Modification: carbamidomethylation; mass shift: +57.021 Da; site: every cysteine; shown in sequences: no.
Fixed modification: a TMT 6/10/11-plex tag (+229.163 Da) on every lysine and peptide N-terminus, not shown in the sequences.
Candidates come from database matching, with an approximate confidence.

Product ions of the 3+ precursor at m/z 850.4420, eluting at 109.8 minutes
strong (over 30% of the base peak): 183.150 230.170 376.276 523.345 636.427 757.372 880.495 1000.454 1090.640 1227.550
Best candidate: NSYYGGESASITPLEDLFK (confidence 90%)
Theoretical neutral mass: 2548.3103 Da
Precursor error: -2.4 ppm
Intensity explained: 90%
Bonds covered: 7 of 18
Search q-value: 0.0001
Protein match: Rab GDP dissociation inhibitor (gdi2, Q7ZVL9)
Residues: 36-54
Annotation: 376.276: y1 | 523.345: y2 | 636.427: y3 | 880.495: y5 | 1090.640: y7 | 757.372: b4 | 1000.454: b7 | 1227.550: b10-H2O | 230.170: intact tag

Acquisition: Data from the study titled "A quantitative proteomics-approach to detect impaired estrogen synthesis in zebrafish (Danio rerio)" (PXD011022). Source organism: Danio rerio. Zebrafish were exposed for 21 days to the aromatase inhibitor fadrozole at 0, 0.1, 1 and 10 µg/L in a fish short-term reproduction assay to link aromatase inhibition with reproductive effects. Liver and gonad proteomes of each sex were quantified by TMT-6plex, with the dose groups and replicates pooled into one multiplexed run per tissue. Tissue homogenized in urea/thiourea/CHAPS/TEAB; TCEP reduction, iodoacetamide alkylation, overnight trypsin digestion; TMT-6plex labelling and pooling; nanoLC gradient 5–95% acetonitrile, data-dependent acquisition on Q Exactive. Cleaved with trypsin. Acquisition instrument: Q Exactive.